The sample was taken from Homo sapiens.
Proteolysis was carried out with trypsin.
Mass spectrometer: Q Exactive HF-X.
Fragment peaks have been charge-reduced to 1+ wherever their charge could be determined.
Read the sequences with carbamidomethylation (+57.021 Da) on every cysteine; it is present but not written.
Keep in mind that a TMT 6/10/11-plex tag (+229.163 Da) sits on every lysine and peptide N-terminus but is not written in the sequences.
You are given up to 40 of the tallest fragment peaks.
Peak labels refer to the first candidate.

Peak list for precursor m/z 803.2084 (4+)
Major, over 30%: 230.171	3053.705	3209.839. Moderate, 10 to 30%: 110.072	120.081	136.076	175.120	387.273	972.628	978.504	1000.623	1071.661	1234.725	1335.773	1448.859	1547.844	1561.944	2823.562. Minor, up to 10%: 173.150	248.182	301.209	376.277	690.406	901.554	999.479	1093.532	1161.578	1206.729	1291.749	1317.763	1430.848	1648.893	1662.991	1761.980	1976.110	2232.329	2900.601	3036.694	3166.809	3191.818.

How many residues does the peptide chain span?
The peptide has 24 residues.

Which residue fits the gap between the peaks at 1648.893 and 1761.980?
gap=113.087; residue=leucine or isoleucine (L/I); residue mass=113.084

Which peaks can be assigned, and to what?
120.081 [Imm-F] | 136.076 [Imm-Y] | 175.120 [y1] | 230.171 [tag ion] | 301.209 [b1] | 387.273 [y3] | 901.554 [b5] | 972.628 [a6] | 978.504 [y9] | 1000.623 [b6] | 1071.661 [b7] | 1093.532 [y10] | 1206.729 [a8] | 1234.725 [b8] | 1317.763 [b9-H2O] | 1335.773 [b9] | 1430.848 [b10-H2O] | 1448.859 [b10] | 1547.844 [y12] | 1561.944 [b11] | 1648.893 [y13] | 1662.991 [b12] | 1761.980 [y14] | 1976.110 [y16] | 2232.329 [b15] | 2823.562 [b21] | 3209.839 [prec]

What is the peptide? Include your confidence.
{"AGEKGVAYTLLTPKDSNFAGDLVR": "confident"}

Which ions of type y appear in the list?
y1, y3, y9, y10, y12, y13, y14 and y16.

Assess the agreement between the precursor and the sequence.
Theoretical m/z 803.2089; mass error -0.6 ppm.